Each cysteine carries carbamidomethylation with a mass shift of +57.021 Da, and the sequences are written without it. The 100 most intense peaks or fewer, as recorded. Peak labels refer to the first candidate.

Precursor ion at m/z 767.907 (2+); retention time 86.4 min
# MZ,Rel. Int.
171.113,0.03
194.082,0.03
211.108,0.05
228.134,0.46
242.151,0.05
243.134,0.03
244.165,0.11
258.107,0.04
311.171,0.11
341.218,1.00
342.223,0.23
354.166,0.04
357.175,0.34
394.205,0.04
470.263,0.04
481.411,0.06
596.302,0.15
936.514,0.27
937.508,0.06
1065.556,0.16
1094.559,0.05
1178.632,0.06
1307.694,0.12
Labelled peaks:
int VA 171.11
b2-NH3 211.11
b2 228.13
int EI 243.13
y2 244.17
int QE 258.11
int PNV 311.17
y3 341.22
y3 isotope 342.22
b3 357.18
b4 470.26
int PNVVAD 596.30
y9 936.51
y10 1065.56
y11 1178.63
y12 1307.69
Possible peptides:
- VQEIEPNVVADPPK | high, 90%
PTMs: none; Elemental formula: C68H111N17O23; Intensity explained: 91%; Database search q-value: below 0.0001; Protein: Transcriptional regulator SutA (sutA, A0A0H2ZJC1); Location: 81-94; Organism: Pseudomonas aeruginosa; Precursor neutral mass: 1533.799 Da; Order not shown by the fragments: V1-Q2, P6-D11, P13-K14

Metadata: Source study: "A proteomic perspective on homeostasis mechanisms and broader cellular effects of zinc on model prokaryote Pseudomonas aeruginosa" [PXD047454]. Derived from Pseudomonas aeruginosa PAO1. Experimental condition: material: cells; medium: M9 minimal medium; time: 16 h (mid-log phase). Protease: trypsin. Recorded on Q Exactive.